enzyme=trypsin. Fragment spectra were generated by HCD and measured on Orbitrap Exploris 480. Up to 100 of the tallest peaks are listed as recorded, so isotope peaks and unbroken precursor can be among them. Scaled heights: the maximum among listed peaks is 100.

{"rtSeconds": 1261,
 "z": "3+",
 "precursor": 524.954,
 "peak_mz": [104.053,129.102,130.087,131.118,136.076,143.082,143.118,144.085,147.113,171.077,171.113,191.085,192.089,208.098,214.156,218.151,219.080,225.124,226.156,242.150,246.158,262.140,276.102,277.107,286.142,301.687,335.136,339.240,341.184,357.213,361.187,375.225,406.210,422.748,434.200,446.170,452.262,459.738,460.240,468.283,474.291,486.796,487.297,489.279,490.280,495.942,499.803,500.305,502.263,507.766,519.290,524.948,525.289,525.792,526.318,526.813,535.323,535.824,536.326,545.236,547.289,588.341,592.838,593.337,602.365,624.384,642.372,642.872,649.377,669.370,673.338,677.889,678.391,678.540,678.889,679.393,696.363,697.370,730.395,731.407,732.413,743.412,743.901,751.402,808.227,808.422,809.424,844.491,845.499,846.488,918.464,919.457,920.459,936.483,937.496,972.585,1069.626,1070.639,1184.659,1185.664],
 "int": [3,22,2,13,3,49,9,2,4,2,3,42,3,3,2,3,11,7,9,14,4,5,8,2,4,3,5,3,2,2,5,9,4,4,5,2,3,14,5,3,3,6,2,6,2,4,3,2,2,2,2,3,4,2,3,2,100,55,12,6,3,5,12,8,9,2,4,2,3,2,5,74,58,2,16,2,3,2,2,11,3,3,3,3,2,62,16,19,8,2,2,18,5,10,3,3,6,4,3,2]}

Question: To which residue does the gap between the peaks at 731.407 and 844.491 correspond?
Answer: For a gap of 113.084, the match is leucine or isoleucine (L/I), with residue mass 113.084.

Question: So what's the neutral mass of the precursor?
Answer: Evaluating 3 × (m/z − 1.00728) gives 1571.840 Da.

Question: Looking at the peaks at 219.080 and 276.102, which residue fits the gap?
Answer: The gap comes to 57.022. The residue that fits is glycine (G), residue mass 57.021.

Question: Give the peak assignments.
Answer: y2 = 246.158, y3 = 361.187, y4 = 489.279, y5 = 602.365, y5++ = 301.687, y6 = 731.407, y7 = 844.491, y7++ = 422.748, y8 = 972.585, y8++ = 486.796, y9 = 1069.626, y9++ = 535.323, y10 = 1184.659, y10++ = 592.838, y11++ = 649.377, y12++ = 677.889, y12+++ = 452.262, y13++ = 743.412, y13+++ = 495.942, b2 = 219.080, b3 = 276.102, y9-NH3++ = 526.813, y12-NH3++ = 669.370, a2 = 191.085, int(GI-CO) = 143.118, int(GI) = 171.113, int(PK) = 226.156, int(GID) = 286.142, int(PKL) = 339.240, int(DPK) = 341.184, int(LKD) = 357.213, int(PKLE) = 468.283, M immonium = 104.053, a2 13C = 192.089, b3 13C = 277.107, y8++ 13C = 487.297, y4 13C = 490.280, y9++ 13C = 535.824, y9++ 13C2 = 536.326, y10++ 13C = 593.337, y12++ 13C = 678.391, y12++ 13C2 = 678.889, y12++ 13C3 = 679.393, y6 13C = 732.413, y7 13C = 845.499, y10 13C = 1185.664

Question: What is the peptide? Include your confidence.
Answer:
  SMGIDPKLELKDRA (0.99)